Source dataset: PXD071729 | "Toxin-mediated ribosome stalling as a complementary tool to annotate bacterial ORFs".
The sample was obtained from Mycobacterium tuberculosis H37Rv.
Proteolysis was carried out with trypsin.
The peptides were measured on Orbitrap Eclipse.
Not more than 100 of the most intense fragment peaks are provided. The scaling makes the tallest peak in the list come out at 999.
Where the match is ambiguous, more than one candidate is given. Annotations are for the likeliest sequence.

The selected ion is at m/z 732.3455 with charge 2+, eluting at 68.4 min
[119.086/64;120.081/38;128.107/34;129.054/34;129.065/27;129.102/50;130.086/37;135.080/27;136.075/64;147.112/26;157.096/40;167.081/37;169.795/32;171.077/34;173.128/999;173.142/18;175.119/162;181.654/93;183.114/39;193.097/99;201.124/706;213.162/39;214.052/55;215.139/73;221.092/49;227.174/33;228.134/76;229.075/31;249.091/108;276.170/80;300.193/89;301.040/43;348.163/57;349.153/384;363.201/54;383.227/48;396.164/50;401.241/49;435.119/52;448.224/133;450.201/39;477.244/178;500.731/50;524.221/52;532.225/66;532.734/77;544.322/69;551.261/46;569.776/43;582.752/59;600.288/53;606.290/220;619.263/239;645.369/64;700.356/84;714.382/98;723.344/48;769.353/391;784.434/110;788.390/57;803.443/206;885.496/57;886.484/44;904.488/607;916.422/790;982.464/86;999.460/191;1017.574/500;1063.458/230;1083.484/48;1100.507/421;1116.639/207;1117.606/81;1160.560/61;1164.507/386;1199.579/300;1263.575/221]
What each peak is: {"imm. F": 120.081, "imm. Y": 136.075, "a2": 173.128, "y1": 175.119, "b2-18": 183.114, "b2": 201.124, "int. TM(+15.99)": 249.091, "y2": 276.170, "b3": 300.193, "int. VTM(+15.99)": 348.163, "y3": 363.201, "b4-18": 383.227, "int. TM(+15.99)F": 396.164, "b4": 401.241, "y7-17^2": 450.201, "y4": 477.244, "y9^2": 582.752, "y5": 606.290, "precursor-18^2": 723.344, "y6": 769.353, "y7": 916.422, "y8-64": 999.460, "y8": 1063.458, "b9-18": 1083.484, "y9-64": 1100.507, "y9": 1164.507, "y10-64": 1199.579, "y10": 1263.575}
Best hit: TVVTM(+15.99)FYENSTR [0.99]
Error: +0.1 ppm; Bond coverage: 10 of 11; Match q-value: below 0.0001; From protein: Aspartate carbamoyltransferase catalytic subunit (pyrB, P9WIT7); Residues: 46-57; Protein's organism: Mycobacterium tuberculosis
Looks chimeric with: GYQVITASTGAGALR (2+, m/z 732.89): b2 221.092, b3 349.153, b4 448.224, y6 544.322, y7 645.369, y9 803.443, y10 904.488, y11 1017.574, y12 1116.639